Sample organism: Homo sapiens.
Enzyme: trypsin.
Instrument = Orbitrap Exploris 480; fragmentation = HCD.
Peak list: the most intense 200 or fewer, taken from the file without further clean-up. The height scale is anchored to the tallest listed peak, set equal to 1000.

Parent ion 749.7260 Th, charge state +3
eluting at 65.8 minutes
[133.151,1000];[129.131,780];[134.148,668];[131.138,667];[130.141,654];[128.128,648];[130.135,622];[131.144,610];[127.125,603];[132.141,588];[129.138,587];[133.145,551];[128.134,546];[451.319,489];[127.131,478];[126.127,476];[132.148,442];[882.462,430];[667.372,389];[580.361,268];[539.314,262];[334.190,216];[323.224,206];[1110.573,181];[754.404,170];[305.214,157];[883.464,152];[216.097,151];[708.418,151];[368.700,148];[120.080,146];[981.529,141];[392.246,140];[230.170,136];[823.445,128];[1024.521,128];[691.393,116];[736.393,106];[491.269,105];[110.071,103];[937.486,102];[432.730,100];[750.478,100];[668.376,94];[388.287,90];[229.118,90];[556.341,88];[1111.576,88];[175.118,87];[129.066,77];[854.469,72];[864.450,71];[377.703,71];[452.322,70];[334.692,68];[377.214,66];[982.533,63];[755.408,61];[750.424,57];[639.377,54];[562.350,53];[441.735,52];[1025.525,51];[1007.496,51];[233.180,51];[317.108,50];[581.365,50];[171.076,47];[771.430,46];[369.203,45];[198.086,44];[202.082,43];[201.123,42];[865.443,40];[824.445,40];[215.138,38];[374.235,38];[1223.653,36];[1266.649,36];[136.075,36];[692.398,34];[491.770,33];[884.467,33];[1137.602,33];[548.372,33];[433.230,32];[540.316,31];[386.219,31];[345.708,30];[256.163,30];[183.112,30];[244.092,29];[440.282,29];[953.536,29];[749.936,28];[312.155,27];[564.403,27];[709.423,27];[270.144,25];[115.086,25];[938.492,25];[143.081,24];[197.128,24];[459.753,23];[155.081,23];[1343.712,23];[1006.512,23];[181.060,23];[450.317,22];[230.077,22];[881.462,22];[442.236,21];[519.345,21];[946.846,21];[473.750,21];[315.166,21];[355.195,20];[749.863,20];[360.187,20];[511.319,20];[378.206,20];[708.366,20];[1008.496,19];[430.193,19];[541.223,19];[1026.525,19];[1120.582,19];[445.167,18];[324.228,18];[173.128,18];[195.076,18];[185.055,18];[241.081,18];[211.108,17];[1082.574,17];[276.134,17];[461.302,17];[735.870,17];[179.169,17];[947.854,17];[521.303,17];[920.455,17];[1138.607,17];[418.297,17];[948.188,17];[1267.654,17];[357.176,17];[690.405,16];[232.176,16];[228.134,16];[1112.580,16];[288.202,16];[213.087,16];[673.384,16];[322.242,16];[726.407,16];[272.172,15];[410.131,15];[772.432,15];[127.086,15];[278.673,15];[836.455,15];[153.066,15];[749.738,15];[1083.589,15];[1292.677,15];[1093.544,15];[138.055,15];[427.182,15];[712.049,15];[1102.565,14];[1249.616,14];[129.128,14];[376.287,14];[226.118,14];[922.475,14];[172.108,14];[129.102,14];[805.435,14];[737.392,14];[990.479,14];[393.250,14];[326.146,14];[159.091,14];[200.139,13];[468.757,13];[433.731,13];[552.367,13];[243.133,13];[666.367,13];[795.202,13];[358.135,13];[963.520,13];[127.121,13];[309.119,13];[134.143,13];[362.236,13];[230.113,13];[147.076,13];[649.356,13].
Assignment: (tmtpro)-SFQSQVELSNDQEK(tmtpro), 99%
Modifications: a TMTpro tag on the N-terminus and a TMTpro tag on K14
Molecular formula: C84[13C]14H157N21[15N]4O34
Theoretical neutral mass: 2246.1676 Da
Precursor mass error: -5.1 ppm
Backbone bonds with an ion: 13 of 13
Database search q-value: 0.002
Source protein: Apolipoprotein B-100 (APOB, P04114)
Residues: 3643-3656
Species: Homo sapiens
Observed mass: 2246.156 Da
Peak annotations:
m/z 120.080: imm. F
m/z 126.127: reporter ion
m/z 127.121: reporter ion
m/z 127.125: reporter ion
m/z 127.131: reporter ion
m/z 128.128: reporter ion
m/z 128.134: reporter ion
m/z 129.128: reporter ion
m/z 129.131: reporter ion
m/z 129.138: reporter ion
m/z 130.135: reporter ion
m/z 130.141: reporter ion
m/z 131.138: reporter ion
m/z 131.144: reporter ion
m/z 132.141: reporter ion
m/z 132.148: reporter ion
m/z 133.145: reporter ion
m/z 133.151: reporter ion
m/z 134.143: reporter ion
m/z 134.148: reporter ion
m/z 173.128: internal LS-CO
m/z 183.112: internal LS-H2O
m/z 198.086: internal QS-H2O
m/z 200.139: internal QV-CO
m/z 201.123: internal LS
m/z 202.082: internal SN
m/z 211.108: internal VE-H2O
m/z 215.138: internal EL-CO
m/z 216.097: internal QS
m/z 228.134: internal QV
m/z 229.118: internal VE
m/z 230.077: internal ND
m/z 243.133: internal EL
m/z 244.092: internal DQ
m/z 276.134: internal FQ
m/z 305.214: cleaved tag
m/z 315.166: internal SQV
m/z 317.108: internal SND
m/z 345.708: y(3)-H2O++
m/z 357.176: internal QVE
m/z 358.135: internal NDQ
m/z 392.246: b(1)
m/z 393.250: b(1) M+1
m/z 430.193: internal LSND
m/z 445.167: internal SNDQ
m/z 451.319: y(1)
m/z 452.322: y(1) M+1
m/z 511.319: a(2)
m/z 521.303: b(2)-H2O
m/z 539.314: b(2)
m/z 540.316: b(2) M+1
m/z 562.350: y(2)-H2O
m/z 580.361: y(2)
m/z 581.365: y(2) M+1
m/z 639.377: a(3)
m/z 649.356: b(3)-H2O
m/z 667.372: b(3)
m/z 668.376: b(3) M+1
m/z 690.405: y(3)-H2O
m/z 691.393: y(3)-NH3
m/z 692.398: y(3)-NH3 M+1
m/z 708.418: y(3)
m/z 709.423: y(3) M+1
m/z 726.407: a(4)
m/z 736.393: b(4)-H2O
m/z 737.392: b(4)-H2O M+1
m/z 754.404: b(4)
m/z 755.408: b(4) M+1
m/z 805.435: y(4)-H2O
m/z 823.445: y(4)
m/z 824.445: y(4) M+1
m/z 854.469: a(5)
m/z 864.450: b(5)-H2O
m/z 865.443: b(5)-NH3
m/z 882.462: b(5)
m/z 883.464: b(5) M+1
m/z 884.467: b(5) M+2
m/z 920.455: y(5)-NH3
m/z 937.486: y(5)
m/z 938.492: y(5) M+1
m/z 953.536: a(6)
m/z 963.520: b(6)-H2O
m/z 981.529: b(6)
m/z 982.533: b(6) M+1
m/z 1006.512: y(6)-H2O
m/z 1007.496: y(6)-NH3
m/z 1008.496: y(6)-NH3 M+1
m/z 1024.521: y(6)
m/z 1025.525: y(6) M+1
m/z 1026.525: y(6) M+2
m/z 1082.574: a(7)
m/z 1093.544: b(7)-NH3
m/z 1110.573: b(7)
m/z 1111.576: b(7) M+1
m/z 1112.580: b(7) M+2
m/z 1120.582: y(7)-NH3
m/z 1137.602: y(7)
m/z 1138.607: y(7) M+1
m/z 1223.653: b(8)
m/z 1249.616: y(8)-NH3
m/z 1266.649: y(8)
m/z 1267.654: y(8) M+1
m/z 1292.677: b(9)-H2O